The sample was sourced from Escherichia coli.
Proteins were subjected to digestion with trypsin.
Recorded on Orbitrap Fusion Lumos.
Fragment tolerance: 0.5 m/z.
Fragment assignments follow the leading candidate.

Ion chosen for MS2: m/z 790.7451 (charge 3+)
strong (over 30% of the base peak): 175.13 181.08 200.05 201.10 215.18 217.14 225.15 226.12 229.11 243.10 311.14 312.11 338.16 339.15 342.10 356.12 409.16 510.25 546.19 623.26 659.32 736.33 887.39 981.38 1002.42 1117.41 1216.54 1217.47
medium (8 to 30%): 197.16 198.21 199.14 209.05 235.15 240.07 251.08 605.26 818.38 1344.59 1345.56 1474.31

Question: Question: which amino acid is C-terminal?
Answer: It is arginine (R).

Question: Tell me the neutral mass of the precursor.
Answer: Take the m/z, subtract 1.00728, multiply what remains by 3, and you get 2369.213 Da.

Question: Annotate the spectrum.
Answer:
175.13: y_1
215.18: a_2
235.15: b_4^2+
243.10: b_2
338.16: y_2
356.12: b_3
409.16: y_3
546.19: y_4
659.32: y_5
887.39: y_7
981.38: b_17^2+
1002.42: y_8
1117.41: y_9
1216.54: y_10
1217.47: y_10 isotope
1344.59: y_11
1345.56: y_11 isotope

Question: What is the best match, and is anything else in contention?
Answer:
  QNLLDIESLKVDDLDIHAYR (99%)

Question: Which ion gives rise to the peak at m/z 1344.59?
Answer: The peak at m/z 1344.59 is assigned to y_11, which represents the last 11 residues (KVDDLDIHAYR), charge 1+.

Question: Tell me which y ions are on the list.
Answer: y1, y2, y3, y4, y5, y7, y8, y9, y10 and y11.

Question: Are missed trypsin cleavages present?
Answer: 1 (after K10).